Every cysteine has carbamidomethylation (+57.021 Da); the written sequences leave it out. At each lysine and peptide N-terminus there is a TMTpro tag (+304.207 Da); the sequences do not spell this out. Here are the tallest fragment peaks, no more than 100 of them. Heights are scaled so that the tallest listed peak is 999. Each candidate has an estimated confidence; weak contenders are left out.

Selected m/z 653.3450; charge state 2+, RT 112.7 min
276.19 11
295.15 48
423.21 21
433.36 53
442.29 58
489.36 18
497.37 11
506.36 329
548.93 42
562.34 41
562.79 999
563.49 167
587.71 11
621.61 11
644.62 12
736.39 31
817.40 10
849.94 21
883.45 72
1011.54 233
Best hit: ALCSFQIY, firm
Mods: only the fixed ones; Chemical formula: C54[13C]7H93N11[15N]2O16S; Share of listed intensity explained: 20%; Backbone bonds with an ion: 4 of 7; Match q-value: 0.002; Source protein: Cystatin-C (Cst3, P21460); Species: Mus musculus; Observed mass: 1304.675 Da; Peptide ends: one end was not made by the enzyme
Peak assignments: 295.15 y2, 423.21 y3, 817.40 y6, 489.36 b2, 736.39 b4, 883.45 b5, 1011.54 b6

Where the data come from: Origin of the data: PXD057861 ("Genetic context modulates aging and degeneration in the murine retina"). The sample was obtained from Mus musculus. Sample details: material: retina; mixed conditions: nine mouse strains at 4, 12 and 18 months, both sexes, plus pooled carrier channel. For digestion, trypsin was used. The mass spectrometer used was Orbitrap Eclipse, with CID as the fragmentation method. Expect fragment mass errors of up to 0.5 m/z.